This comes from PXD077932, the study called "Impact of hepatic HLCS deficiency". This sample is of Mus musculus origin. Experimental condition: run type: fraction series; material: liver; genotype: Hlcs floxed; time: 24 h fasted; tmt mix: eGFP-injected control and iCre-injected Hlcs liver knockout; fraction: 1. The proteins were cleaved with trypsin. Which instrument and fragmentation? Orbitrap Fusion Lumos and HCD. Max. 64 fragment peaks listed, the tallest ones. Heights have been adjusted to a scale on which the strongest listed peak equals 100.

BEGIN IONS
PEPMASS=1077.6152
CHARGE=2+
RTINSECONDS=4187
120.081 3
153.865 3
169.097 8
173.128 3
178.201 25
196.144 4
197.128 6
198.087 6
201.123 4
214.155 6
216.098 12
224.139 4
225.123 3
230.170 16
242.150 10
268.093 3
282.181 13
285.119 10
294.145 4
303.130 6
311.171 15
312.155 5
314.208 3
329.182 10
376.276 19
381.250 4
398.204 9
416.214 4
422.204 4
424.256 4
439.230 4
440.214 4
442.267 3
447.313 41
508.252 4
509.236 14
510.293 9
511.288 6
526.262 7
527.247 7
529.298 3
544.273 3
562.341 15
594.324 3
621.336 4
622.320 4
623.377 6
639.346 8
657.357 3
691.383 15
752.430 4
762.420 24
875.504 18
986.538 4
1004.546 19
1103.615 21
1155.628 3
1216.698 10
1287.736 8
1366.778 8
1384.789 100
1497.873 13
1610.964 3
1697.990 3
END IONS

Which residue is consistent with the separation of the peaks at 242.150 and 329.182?
gap=87.032; residue=serine (S); residue mass=87.032

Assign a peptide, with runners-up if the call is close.
1) QLSQSLLPAIVELAEDAK[+229.1629] (confident)

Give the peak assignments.
1384.789 y11 | 447.313 y2 | 762.420 y5 | 1103.615 y8 | 376.276 y1 | 1004.546 y7 | 875.504 y6 | 230.170 intact tag | 562.341 y3 | 311.171 b3-H2O | 691.383 y4 | 1497.873 y12 | 282.181 int. LPA | 216.098 int. SQ | 242.150 b2 | 329.182 b3 | 285.119 int. SQS-H2O | 1216.698 y9 | 510.293 int. PAIVE | 169.097 int. PA | 1366.778 y11-H2O | 1287.736 y10 | 639.346 b6-H2O | 527.247 b5-NH3 | 526.262 b5-H2O | 198.087 int. SQ-H2O | 623.377 int. PAIVEL | 303.130 int. SQS | 214.155 a2 | 312.155 b3-NH3 | 201.123 int. LS | 439.230 b4-H2O | 440.214 b4-NH3 | 381.250 int. PAIV | 416.214 int. LSQS | 224.139 b2-H2O | 752.430 b7-H2O | 986.538 y7-H2O | 314.208 int. SLL | 1697.990 y14 | 442.267 int. QSLL | 657.357 b6 | 225.123 b2-NH3 | 544.273 b5 | 1610.964 y13 | 173.128 int. LS-CO

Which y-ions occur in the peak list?
y1, y2, y3, y4, y5, y6, y7, y8, y9, y10, y11, y12, y13 and y14.